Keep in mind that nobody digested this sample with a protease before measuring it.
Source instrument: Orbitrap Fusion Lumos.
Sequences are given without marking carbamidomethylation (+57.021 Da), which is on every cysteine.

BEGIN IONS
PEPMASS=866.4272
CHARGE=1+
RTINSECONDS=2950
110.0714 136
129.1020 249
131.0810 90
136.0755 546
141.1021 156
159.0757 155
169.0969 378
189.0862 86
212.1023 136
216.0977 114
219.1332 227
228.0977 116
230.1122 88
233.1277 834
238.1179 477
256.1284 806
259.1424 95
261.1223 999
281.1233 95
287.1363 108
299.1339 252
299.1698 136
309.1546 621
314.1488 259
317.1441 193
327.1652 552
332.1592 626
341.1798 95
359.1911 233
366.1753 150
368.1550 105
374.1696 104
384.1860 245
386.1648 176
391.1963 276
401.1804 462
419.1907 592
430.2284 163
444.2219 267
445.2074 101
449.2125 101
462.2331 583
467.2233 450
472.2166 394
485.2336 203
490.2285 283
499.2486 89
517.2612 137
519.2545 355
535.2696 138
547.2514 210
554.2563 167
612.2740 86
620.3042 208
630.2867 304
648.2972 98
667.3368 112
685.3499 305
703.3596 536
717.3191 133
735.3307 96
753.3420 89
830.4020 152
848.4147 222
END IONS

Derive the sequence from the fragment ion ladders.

Since the precursor at m/z 866.4272 has charge 1+, its neutral mass is 865.420 Da.

For the y series, read from the C-terminus and start from water plus a proton (19.018):
y2 219.1332: +200.1154 = tentatively L/I + S, or T + V, order unknown
y ion 535.2696: +316.1364 = tentatively C(+57.02) + R, order unknown
y ion 703.3596: +168.0900 = tentatively A + P, order unknown
Beyond the last y ion, up to the whole peptide (MH+): 163.07 = Y

b ladder as read from the N-terminus, with a proton (1.007) as the base:
b2 261.1223: +260.1150 = tentatively L/I + M(+15.99), or P + Y, order unknown
b3 332.1592: +71.0369 = A
b4 419.1907: +87.0315 = S
b5 490.2285: +71.0378 = A
b6 547.2514: +57.0229 = G
b7 648.2972: +101.0458 = T
b8 735.3307: +87.0335 = S
Step from the last b ion to MH+ less water: 113.09 = L/I

From b 261.1223, y 703.3596 and the neutral mass: 97.05 = P

With a calculated mass of 865.418 Da, YPASAGTSL is the matched peptide. The steps do not tell L from I, so the letters chosen there are not shown by the ladders.

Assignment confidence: firm
Explained peaks: int AS-CO 131.0810, imm(Y) 136.0755, int PA-CO 141.1021, int AS 159.0757, int PA 169.0969, int TS 189.0862, int ASA-H2O 212.1023, int SAG 216.0977, y2 219.1332, int ASA 230.1122, a2 233.1277, int PAS-H2O 238.1179, int PAS 256.1284, b2 261.1223, int ASAG 287.1363, int SAGT 317.1441, int PASA 327.1652, b3 332.1592, y4-H2O 359.1911, int PASAG 384.1860, a4 391.1963, b4-H2O 401.1804, b4 419.1907, y5-H2O 430.2284, a5 462.2331, b5-H2O 472.2166, int PASAGT 485.2336, b5 490.2285, y6-H2O 517.2612, a6 519.2545, y6 535.2696, b6 547.2514, a7 620.3042, b7-H2O 630.2867, b7 648.2972, y8-H2O 685.3499, y8 703.3596, b8-H2O 717.3191, b8 735.3307, p-H2O 848.4147